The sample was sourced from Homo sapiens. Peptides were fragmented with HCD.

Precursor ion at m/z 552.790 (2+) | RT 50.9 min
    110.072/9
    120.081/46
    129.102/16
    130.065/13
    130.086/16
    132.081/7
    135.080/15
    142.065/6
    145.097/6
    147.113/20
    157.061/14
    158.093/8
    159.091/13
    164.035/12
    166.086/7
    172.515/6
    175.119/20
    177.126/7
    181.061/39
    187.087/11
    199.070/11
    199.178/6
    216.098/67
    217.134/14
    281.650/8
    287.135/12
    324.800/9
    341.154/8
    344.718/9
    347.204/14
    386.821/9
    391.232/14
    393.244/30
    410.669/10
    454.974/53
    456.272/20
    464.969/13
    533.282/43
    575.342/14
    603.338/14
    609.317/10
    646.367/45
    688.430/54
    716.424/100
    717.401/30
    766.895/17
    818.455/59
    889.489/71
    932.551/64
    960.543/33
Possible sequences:
1) SQATAIWTAR (confidence 0.90)
Intensity explained: 34%; Backbone bonds with an ion: 7 of 9; Protein: Carboxypeptidase A4 (CPA4, Q9UI42); Position in protein: 187-196; Observed mass: 1103.565 Da; Stretches of unproven order: S1-Q2, T8-A9
Fragment assignments:
- y1, 175.119
- y3, 347.204
- y4, 533.282
- y5, 646.367
- y6, 717.401
- y7, 818.455
- y8, 889.489
- b2, 216.098
- b3, 287.135
- y1-NH3, 158.093
- b2-NH3, 199.070
- immonium W, 159.091